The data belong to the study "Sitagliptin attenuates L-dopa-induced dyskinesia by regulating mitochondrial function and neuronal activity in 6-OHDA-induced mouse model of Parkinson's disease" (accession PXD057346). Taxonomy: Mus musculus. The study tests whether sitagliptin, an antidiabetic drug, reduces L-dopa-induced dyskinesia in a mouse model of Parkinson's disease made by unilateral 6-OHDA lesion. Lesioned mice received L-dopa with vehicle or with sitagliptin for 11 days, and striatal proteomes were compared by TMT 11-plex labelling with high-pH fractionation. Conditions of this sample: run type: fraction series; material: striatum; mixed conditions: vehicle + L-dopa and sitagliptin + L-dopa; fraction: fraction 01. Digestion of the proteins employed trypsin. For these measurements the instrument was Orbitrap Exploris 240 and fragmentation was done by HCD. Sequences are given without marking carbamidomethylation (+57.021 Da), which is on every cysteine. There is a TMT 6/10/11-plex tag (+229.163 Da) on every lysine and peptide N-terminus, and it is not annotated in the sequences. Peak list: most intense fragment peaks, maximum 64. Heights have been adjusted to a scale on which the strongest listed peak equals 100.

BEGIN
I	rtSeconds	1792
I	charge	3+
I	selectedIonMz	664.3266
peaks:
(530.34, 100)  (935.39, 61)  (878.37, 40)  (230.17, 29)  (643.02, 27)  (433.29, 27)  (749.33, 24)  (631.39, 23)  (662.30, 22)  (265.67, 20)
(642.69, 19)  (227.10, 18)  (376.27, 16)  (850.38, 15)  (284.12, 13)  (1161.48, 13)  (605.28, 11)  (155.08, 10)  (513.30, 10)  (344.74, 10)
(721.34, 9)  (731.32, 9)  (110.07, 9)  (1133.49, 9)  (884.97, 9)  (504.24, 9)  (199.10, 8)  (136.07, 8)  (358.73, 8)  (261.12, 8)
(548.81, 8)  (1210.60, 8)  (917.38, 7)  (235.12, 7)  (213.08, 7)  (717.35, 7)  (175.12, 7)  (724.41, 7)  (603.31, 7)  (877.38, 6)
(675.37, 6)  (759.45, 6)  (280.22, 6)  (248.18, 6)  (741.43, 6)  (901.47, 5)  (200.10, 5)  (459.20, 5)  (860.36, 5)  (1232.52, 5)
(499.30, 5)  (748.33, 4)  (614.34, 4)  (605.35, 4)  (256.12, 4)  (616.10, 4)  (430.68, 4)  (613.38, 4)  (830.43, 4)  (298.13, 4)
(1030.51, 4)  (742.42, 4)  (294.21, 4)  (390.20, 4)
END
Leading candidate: CNTGSEGPEAQTPGK - 0.99
PTMs: only the fixed ones
Precursor error: -12.6 ppm
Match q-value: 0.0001
Organism: Mus musculus
Precursor neutral mass: 1989.958 Da
Interpreted peaks: {"376.27": "y1", "433.29": "y2", "530.34": "y3", "265.67": "y3(2+)", "631.39": "y4", "759.45": "y5", "390.20": "b1", "504.24": "b2", "605.28": "b3", "662.30": "b4", "749.33": "b5", "878.37": "b6", "935.39": "b7", "1161.48": "b9", "1232.52": "b10", "613.38": "y4-H2O", "741.43": "y5-H2O", "742.42": "y5-NH3", "731.32": "b5-H2O", "860.36": "b6-H2O", "917.38": "b7-H2O", "721.34": "a5", "850.38": "a6", "1133.49": "a9", "155.08": "int(GP)", "199.10": "int(TP)", "200.10": "int(AQ)", "227.10": "int(PE)", "256.12": "int(TPG)", "284.12": "int(EGP)", "298.13": "int(PEA)", "230.17": "tag ion"}
Probably mixed in: KEPM(+15.99)EALNTAQGAR (3+), giving y1 175.12, y6 603.31, y7 717.35, y8 830.43, y9 901.47, y10 1030.51